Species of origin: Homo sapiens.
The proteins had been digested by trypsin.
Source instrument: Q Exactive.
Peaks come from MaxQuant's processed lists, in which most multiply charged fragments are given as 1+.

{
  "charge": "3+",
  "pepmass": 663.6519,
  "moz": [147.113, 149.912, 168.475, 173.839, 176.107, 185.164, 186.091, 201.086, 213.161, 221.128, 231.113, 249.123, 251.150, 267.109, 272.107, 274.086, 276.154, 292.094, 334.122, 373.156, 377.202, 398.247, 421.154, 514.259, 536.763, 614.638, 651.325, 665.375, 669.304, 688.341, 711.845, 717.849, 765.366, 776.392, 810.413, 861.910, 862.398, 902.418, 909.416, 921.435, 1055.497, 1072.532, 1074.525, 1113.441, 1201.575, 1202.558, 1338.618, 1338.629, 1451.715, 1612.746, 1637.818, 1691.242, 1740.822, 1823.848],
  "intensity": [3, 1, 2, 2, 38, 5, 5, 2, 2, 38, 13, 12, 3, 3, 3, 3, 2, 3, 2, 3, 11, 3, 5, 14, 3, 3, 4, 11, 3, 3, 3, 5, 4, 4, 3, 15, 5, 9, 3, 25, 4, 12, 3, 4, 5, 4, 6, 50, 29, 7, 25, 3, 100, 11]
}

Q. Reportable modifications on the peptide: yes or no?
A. No reportable modification.

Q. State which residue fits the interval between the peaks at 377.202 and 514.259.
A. Here the gap is 137.057, a match for histidine (H) with its residue mass of 137.059.

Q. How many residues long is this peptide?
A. Its length is 17 residues.

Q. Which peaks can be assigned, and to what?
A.
1740.822 → y15
1338.629 → b12
221.128 → a2
1451.715 → y12
1637.818 → y14
921.435 → y16++
861.910 → y15-H2O++
514.259 → y4
231.113 → b2-H2O
249.123 → b2
1072.532 → y9
1823.848 → y16-H2O
377.202 → y3
902.418 → y7
1612.746 → b14
862.398 → y15-NH3++
185.164 → int VL-CO
1201.575 → y10
421.154 → b4-H2O
717.849 → y12-NH3++
765.366 → y6
651.325 → b6
1055.497 → y9-NH3
267.109 → int HE
274.086 → int TCS-H2O
536.763 → y9++
810.413 → y14-H2O++
292.094 → int TCS
251.150 → int LH
147.113 → y1
334.122 → b3-H2O
276.154 → y2
213.161 → int VL

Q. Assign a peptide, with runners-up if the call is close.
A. FTCSVLHEGLHNHHTEK
Confidence: confident, 99%

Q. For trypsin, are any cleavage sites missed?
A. No missed sites.

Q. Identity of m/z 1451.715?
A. m/z 1451.715 = y12; the last 12 residues (LHEGLHNHHTEK), charge 1+.

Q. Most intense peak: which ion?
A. Ion y15 is the peak at m/z 1740.822: the last 15 residues (CSVLHEGLHNHHTEK), charge 1+.